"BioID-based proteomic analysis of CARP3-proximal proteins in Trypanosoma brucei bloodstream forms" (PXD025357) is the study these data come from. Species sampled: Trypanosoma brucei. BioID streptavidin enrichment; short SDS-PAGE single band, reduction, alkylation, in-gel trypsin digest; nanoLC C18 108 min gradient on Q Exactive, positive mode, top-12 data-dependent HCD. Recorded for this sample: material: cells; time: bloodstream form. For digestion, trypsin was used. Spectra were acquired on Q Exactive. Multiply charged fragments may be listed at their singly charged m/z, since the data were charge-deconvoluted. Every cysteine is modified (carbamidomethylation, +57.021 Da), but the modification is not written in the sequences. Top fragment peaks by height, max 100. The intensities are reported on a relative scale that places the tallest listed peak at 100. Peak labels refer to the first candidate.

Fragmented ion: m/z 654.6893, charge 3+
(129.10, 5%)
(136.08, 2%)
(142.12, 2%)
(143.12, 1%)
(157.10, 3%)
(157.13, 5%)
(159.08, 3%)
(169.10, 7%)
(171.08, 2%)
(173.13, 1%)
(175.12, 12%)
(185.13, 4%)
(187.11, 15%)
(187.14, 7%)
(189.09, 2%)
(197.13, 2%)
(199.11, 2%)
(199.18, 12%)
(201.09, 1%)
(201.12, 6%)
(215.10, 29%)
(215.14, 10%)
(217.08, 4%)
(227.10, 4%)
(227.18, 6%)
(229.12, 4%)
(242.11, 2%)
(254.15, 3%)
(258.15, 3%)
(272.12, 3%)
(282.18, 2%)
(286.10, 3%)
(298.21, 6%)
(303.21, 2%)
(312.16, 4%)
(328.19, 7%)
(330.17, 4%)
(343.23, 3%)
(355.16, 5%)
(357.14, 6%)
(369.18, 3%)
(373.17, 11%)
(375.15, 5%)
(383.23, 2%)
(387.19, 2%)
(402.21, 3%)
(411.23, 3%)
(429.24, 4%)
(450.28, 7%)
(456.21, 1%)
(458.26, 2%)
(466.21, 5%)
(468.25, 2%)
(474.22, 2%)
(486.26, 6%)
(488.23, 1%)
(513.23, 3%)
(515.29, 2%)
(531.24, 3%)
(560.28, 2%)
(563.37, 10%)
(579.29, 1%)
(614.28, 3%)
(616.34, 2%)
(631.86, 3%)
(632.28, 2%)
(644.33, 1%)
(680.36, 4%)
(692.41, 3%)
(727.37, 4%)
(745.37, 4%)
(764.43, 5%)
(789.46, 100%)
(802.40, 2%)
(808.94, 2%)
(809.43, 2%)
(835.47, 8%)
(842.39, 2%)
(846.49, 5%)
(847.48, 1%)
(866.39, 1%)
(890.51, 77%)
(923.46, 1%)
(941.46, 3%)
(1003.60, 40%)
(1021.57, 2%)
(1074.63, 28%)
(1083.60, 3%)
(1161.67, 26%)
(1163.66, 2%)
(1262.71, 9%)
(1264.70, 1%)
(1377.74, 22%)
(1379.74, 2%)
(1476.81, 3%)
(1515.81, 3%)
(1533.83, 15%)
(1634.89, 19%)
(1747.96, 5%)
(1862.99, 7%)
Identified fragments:
internal-GV-CO: 129.10
internal-GV: 157.10
internal-AI-CO: 157.13
internal-TG: 159.08
internal-TS-H2O: 171.08
y1+: 175.12
internal-AI: 185.13
a2+: 187.11
internal-LT-CO: 187.14
internal-TS: 189.09
internal-LT-H2O: 197.13
internal-TP: 199.11
internal-DL-CO: 201.12
b2+: 215.10
internal-LT: 215.14
internal-DT: 217.08
internal-PE: 227.10
internal-DL: 229.12
internal-TGV: 258.15
internal-GVD: 272.12
y2+: 303.21
internal-DLT-H2O: 312.16
b3+: 328.19
internal-DLT: 330.17
internal-TGVD: 373.17
internal-DTSA: 375.15
internal-AITP: 383.23
internal-DLTG: 387.19
b4-H2O+: 411.23
b4+: 429.24
y3+: 450.28
a5+: 458.26
b5-H2O+: 468.25
b5+: 486.26
y4+: 563.37
y11++: 631.86
y5+: 692.41
y6+: 789.46
y15-H2O++: 808.94
y15-NH3++: 809.43
y7+: 890.51
b10-H2O+: 941.46
y8+: 1003.60
y9+: 1074.63
y10+: 1161.67
y11+: 1262.71
y12+: 1377.74
y13+: 1476.81
y14-H2O+: 1515.81
y14+: 1533.83
y15+: 1634.89
y16+: 1747.96
y17+: 1862.99
Proposed sequence: VDLTGVDTSAITPEIFKR
Chance of being right: 99%
Alternative assignments: none
Modifications: none
Molecular formula: C87H144N22O29
Theoretical neutral mass: 1961.0470 Da
Explained intensity: 79%
Cleavages seen: 17 of 17
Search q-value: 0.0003
Neutral mass: 1961.046 Da
Residues whose order the peaks leave open: none